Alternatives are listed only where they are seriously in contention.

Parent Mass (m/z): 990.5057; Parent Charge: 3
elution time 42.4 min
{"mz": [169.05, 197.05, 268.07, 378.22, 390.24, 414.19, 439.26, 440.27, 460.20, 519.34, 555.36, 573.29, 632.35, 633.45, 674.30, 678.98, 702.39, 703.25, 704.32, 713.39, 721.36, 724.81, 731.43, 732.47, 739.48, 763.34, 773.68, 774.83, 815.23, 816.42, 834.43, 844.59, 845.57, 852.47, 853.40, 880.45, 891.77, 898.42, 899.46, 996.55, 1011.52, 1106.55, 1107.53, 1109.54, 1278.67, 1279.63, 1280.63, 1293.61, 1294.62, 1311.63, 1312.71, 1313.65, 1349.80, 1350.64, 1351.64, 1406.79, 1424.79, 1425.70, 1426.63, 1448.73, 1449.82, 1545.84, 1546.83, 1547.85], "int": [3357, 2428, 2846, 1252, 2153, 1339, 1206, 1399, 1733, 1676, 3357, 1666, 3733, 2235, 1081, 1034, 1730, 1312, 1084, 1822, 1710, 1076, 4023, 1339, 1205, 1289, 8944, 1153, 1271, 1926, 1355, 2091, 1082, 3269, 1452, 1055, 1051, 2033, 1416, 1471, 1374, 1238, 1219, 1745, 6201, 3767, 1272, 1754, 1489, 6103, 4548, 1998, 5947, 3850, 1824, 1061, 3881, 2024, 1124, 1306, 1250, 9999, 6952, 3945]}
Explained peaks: y3 = 390.24; y4 = 519.34; y5 = 632.35; y6 = 731.43; y7 = 844.59; y9 = 1106.55; y11 = 1278.67; y12 = 1349.80; y13 = 1448.73; y14 = 1545.84; y14++ = 773.68; b5 = 414.19; b8 = 739.48; b9 = 852.47; b11 = 996.55; b12 = 1109.54; b12++ = 555.36; b14 = 1311.63; b15 = 1424.79; b8-H2O = 721.36; b9-H2O = 834.43; b15-H2O = 1406.79; y6 iso1 = 732.47; y7 iso1 = 845.57; b9 iso1 = 853.40; y11 iso1 = 1279.63; b14 iso1 = 1312.71; y12 iso1 = 1350.64; b15 iso1 = 1425.70; y14 iso1 = 1546.83
Match: AGPSTPVEISGLSDIPVAGDDFIVLENEK
Match probability: 99%
Theoretical neutral mass: 2968.4917 Da
Mass error: +1.2 ppm
Cleavages seen: 16 of 28
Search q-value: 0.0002
Observed mass: 2968.495 Da
Stretches of unproven order: A1-T5, P6-E8, S10-G11, S13-D14, G19-D20, D21-F22, N27-K29

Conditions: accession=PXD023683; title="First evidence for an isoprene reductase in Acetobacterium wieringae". Recorded for this sample: organism: enrichment culture (Acetobacterium wieringae and Comamonas sp.); material: cells; medium: H2/bicarbonate minimal medium; treatment: no isoprene; time: 10 days. The digestion used trypsin. MS/MS on Orbitrap Fusion Lumos, fragmentation by HCD. Fragment tolerance: 0.5 m/z.